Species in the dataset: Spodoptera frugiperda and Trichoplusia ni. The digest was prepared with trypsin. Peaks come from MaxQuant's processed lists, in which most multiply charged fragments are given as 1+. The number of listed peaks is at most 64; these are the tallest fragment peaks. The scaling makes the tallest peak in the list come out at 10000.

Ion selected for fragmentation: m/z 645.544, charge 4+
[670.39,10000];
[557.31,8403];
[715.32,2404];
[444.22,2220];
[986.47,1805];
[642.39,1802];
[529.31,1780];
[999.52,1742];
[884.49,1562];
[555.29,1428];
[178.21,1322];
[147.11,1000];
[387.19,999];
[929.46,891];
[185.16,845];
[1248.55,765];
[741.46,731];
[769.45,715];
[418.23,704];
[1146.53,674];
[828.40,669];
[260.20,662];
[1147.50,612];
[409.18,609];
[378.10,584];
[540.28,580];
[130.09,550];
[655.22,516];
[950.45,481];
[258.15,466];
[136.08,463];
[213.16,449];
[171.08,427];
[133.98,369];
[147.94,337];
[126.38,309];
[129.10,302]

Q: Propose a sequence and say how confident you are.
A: {"DRTAILVDDM(ox)ADTC(cam)GTIC(cam)HAAEK": 0.99}

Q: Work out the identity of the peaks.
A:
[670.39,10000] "b6+";
[557.31,8403] "b5+";
[715.32,2404] "y6+";
[444.22,2220] "b4+";
[986.47,1805] "y9+";
[642.39,1802] "none";
[529.31,1780] "a5+";
[999.52,1742] "b9+";
[884.49,1562] "b8+";
[555.29,1428] "y5+";
[178.21,1322] "none";
[147.11,1000] "y1+";
[387.19,999] "none";
[929.46,891] "y8+";
[185.16,845] "int. LV-CO";
[1248.55,765] "none";
[741.46,731] "a7+";
[769.45,715] "b7+";
[418.23,704] "y4+";
[1146.53,674] "none";
[828.40,669] "y7+";
[260.20,662] "none";
[1147.50,612] "none";
[409.18,609] "int. HAAE";
[378.10,584] "int. DDM(ox)";
[540.28,580] "b5-NH3+";
[130.09,550] "y1-NH3+";
[655.22,516] "none";
[950.45,481] "none";
[258.15,466] "y2-H2O+";
[136.08,463] "none";
[213.16,449] "int. LV";
[171.08,427] "none";
[133.98,369] "none";
[147.94,337] "none";
[126.38,309] "none";
[129.10,302] "y1-H2O+"